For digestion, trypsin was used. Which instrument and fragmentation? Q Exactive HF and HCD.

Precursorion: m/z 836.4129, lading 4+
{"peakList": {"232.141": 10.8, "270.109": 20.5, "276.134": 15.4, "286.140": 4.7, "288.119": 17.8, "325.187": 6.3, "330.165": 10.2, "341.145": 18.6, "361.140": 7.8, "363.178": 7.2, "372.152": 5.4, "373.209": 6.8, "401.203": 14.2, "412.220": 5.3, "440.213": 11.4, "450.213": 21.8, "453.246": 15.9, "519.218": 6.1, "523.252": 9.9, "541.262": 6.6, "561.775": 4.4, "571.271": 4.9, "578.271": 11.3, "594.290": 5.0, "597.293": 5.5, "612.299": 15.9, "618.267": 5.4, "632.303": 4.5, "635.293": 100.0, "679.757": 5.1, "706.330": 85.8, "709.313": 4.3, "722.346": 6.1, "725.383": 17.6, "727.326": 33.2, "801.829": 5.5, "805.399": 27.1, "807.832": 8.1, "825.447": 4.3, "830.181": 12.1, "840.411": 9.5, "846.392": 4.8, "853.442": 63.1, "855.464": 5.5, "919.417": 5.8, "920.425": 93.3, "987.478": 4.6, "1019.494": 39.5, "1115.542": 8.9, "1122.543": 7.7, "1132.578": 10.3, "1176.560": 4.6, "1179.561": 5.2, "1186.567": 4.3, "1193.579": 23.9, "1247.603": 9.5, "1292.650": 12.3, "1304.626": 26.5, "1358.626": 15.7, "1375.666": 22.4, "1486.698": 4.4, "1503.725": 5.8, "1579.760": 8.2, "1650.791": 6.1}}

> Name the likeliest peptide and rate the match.
LTDAPNLQPGDAVTADIFQAGDLVDVAGQSMGR
Conf.: 0.99

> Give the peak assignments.
ion	m/z
y(2)	232.141
internal PGD	270.109
internal FQ	276.134
internal DAV	286.140
internal TDA	288.119
internal PNL	325.187
b(3)	330.165
internal PGDA	341.145
y(3)	363.178
internal QAGD	372.152
a(4)	373.209
b(4)	401.203
internal PGDAV	440.213
y(4)	450.213
internal PNLQ	453.246
internal PGDAVT	541.262
y(5)	578.271
b(6)-H2O	594.290
b(6)	612.299
y(6)-NH3	618.267
y(6)	635.293
y(7)	706.330
b(7)	725.383
y(8)	805.399
a(8)	825.447
b(8)	853.442
y(9)	920.425
y(10)	1019.494
y(11)-NH3	1115.542
b(11)	1122.543
y(11)	1132.578
b(12)-NH3	1176.560
b(12)	1193.579
y(12)	1247.603
b(13)	1292.650
y(13)	1304.626
y(14)-NH3	1358.626
y(14)	1375.666
y(15)-NH3	1486.698
y(15)	1503.725
b(16)	1579.760
y(16)	1650.791

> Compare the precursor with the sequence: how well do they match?
By calculation the m/z is 836.4122, which means an error of +0.8 ppm.

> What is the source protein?
Large ribosomal subunit protein uL3 (rplC, P73320), residues 86 to 118.

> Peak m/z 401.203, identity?
Identity of m/z 401.203: b(4) - the first 4 residues (LTDA), charge 1+.